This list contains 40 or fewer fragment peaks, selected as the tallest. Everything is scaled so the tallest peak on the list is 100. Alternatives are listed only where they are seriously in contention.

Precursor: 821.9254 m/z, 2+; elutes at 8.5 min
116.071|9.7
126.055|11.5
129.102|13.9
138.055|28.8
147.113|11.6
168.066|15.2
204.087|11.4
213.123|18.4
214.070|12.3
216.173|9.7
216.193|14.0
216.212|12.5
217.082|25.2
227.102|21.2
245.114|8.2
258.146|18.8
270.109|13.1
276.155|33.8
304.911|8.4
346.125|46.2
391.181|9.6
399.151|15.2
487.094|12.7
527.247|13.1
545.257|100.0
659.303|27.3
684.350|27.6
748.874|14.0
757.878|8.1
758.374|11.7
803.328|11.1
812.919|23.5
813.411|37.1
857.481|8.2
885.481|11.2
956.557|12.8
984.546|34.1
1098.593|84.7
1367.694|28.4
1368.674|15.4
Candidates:
1. VREEKGSVVNPGDEK (highly likely)
Mods: none; Precursor mass error: +2.5 ppm; Matched intensity: 65%; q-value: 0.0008; Precursor neutral mass: 1641.836 Da
Annotated peaks:
ion	m/z
y1-H2O	129.102
y1	147.113
y2-H2O	258.146
internal PGD	270.109
y2	276.155
y3	391.181
internal PGDE	399.151
y5-H2O	527.247
y5	545.257
y6	659.303
b13²⁺	684.350
b14²⁺	748.874
y7	758.374
p-H2O²⁺	812.919
p-NH3²⁺	813.411
a8	857.481
b8	885.481
a9	956.557
b9	984.546
b10	1098.593
b13	1367.694

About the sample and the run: The origin of the sample is Hermetia illucens. The study looks for antimicrobial peptides that black soldier fly larvae make when challenged with the sulfate-reducing bacterium Desulfovibrio vulgaris. Fifth-instar larvae injected with D. vulgaris were compared with untreated control larvae by peptidomics, and upregulated peptides were screened as antimicrobial candidates. The sample: material: whole larvae; time: fifth-instar larvae, 24 h after challenge; treatment: untreated control; extract: 8 M urea lysate, ultrafiltration filtrate (peptides). The peptides under study were measured in the absence of a protease digestion step. The fragmentation method was HCD, and the measurements were made on Q Exactive HF-X.